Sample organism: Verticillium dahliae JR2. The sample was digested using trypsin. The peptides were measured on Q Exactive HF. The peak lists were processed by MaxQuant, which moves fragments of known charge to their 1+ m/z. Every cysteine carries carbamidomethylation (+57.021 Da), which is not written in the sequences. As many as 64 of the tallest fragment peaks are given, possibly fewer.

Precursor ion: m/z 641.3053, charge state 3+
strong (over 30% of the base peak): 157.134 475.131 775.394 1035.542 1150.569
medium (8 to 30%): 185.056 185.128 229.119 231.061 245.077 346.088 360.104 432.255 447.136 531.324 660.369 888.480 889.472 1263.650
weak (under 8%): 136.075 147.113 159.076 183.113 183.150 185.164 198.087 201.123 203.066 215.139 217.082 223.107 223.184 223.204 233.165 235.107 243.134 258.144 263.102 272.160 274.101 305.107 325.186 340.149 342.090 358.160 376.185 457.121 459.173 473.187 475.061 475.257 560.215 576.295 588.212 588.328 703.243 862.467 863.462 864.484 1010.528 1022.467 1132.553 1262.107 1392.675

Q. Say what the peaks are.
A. 147.11 y1; 432.26 y3; 531.32 y4; 660.37 y5; 775.39 y6; 888.48 y7; 1035.54 y8; 1150.57 y9; 1263.65 y10; 1392.68 y11; 185.13 b2; 258.14 y2-H2O; 1132.55 y9-H2O; 157.13 a2; 272.16 a3; 201.12 internal-LD-CO; 203.07 internal-DD-CO; 215.14 internal-EI-CO; 217.08 internal-DE-CO; 229.12 internal-LD; 231.06 internal-DD; 235.11 internal-DF-CO; 243.13 internal-EI; 245.08 internal-DE; 263.10 internal-DF; 340.15 internal-DEI-H2O; 342.09 internal-DDE-H2O; 346.09 internal-DDD; 358.16 internal-DEI; 360.10 internal-DDE; 376.19 internal-IDF; 459.17 internal-LDDD; 473.19 internal-DDEI; 475.13 internal-DDDE

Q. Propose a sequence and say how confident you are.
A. ALDDDEIDFLDEVREK (confident, 99%)

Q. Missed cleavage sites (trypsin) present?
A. After R14; 1 in total.

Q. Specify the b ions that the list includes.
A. b2.

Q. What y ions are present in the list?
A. y1, y3, y4, y5, y6, y7, y8, y9, y10 and y11.